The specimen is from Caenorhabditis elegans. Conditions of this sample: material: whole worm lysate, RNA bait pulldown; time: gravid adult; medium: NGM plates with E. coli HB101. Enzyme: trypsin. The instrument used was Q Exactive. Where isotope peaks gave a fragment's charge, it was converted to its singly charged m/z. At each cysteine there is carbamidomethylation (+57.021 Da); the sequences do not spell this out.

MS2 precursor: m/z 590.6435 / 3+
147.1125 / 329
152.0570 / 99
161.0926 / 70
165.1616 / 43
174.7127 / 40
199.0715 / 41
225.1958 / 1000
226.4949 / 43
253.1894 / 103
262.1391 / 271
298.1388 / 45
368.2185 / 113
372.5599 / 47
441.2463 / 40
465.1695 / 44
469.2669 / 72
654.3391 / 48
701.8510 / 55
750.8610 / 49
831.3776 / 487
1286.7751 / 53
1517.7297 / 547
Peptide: (+26.02)-LLDTVSGVKPDELDDK
Estimated confidence: 40%
Other contenders: none in contention
Neutral mass: 1768.909 Da
Matched peaks: 147.1125: y_1 | 225.1958: a_2 | 253.1894: b_2 | 262.1391: y_2 | 368.2185: b_3 | 469.2669: b_4 | 701.8510: y_13^2 | 750.8610: y_14-NH3^2 | 831.3776: y_7 | 1517.7297: y_14